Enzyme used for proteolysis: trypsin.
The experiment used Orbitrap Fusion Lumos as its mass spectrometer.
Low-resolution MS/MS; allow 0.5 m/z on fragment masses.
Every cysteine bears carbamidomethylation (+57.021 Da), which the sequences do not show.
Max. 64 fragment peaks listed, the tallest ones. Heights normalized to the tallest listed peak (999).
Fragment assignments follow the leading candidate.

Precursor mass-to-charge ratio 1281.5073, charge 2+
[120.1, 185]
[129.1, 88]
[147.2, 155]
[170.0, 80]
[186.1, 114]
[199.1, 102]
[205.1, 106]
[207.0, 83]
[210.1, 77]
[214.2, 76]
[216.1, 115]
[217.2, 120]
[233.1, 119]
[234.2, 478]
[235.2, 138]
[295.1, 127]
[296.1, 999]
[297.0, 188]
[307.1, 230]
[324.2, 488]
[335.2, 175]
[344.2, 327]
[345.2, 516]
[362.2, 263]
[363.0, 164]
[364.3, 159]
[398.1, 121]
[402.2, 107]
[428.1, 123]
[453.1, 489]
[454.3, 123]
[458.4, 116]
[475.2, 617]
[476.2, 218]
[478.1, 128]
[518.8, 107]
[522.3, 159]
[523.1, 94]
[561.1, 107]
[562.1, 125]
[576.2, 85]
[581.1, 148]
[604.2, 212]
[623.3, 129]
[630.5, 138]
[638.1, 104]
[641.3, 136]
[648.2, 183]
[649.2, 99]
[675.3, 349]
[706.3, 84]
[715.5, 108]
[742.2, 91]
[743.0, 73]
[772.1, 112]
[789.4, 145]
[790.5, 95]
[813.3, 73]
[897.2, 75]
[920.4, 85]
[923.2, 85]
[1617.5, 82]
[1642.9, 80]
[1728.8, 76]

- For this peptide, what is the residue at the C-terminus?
  Lysine, written K.

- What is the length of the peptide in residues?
  Residues: 22.

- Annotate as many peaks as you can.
  120.1 imm. F | 129.1 y1-H2O | 147.2 y1 | 216.1 y2-H2O | 217.2 y2-NH3 | 234.2 y2 | 296.1 a2 | 324.2 b2 | 344.2 y3-H2O | 345.2 y3-NH3 | 362.2 y3 | 453.1 b3 | 454.3 b3 13C | 458.4 y4-NH3 | 475.2 y4 | 476.2 y4 13C | 522.3 b4-H2O | 604.2 y5 | 675.3 y6 | 789.4 y7 | 790.5 y7 13C | 920.4 y8 | 1728.8 y16

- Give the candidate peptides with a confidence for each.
  CYESFM(+15.99)SGADSFDEMNAELQSK (almost certain, 98%)

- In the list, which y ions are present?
  y1, y2, y3, y4, y5, y6, y7, y8 and y16.

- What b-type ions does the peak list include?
  b2 and b3.